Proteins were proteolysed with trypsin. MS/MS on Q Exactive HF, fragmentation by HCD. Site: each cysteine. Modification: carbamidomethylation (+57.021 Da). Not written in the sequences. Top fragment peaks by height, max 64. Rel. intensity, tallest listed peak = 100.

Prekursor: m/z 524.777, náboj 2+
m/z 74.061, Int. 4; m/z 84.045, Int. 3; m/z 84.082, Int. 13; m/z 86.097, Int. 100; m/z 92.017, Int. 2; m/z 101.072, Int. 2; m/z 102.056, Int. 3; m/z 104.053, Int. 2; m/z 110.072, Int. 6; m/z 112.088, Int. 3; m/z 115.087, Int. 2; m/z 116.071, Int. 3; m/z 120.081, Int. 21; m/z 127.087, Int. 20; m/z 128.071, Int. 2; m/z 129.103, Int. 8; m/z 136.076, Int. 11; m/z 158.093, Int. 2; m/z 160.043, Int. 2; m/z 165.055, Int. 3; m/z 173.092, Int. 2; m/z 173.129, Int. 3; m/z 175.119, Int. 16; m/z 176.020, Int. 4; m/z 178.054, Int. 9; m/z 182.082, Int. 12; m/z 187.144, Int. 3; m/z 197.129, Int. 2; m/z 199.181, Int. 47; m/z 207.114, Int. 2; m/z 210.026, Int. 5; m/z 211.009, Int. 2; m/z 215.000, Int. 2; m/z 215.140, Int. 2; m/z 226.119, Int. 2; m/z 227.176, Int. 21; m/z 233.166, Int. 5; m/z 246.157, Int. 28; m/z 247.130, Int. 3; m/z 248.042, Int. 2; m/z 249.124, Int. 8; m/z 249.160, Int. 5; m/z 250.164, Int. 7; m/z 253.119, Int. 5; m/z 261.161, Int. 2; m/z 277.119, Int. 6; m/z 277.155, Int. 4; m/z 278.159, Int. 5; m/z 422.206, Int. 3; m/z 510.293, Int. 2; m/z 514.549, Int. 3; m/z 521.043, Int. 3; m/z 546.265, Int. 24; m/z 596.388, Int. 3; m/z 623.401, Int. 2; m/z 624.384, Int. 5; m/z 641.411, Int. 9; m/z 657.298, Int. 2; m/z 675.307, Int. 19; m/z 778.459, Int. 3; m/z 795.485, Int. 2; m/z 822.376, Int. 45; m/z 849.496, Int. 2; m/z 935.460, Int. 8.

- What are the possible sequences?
  ILFEGQDAR, secure

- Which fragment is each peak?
  84.045 [imm. E-18] | 86.097 [imm. L/I] | 101.072 [imm. Q] | 102.056 [imm. E] | 112.088 [imm. R-17] | 120.081 [imm. F] | 158.093 [y1-17] | 175.119 [y1] | 199.181 [a2] | 227.176 [b2] | 233.166 [internal LF-28] | 246.157 [y2] | 249.124 [internal FE-28] | 261.161 [internal LF] | 277.119 [internal FE] | 546.265 [y5] | 657.298 [y6-18] | 675.307 [y6] | 822.376 [y7] | 935.460 [y8]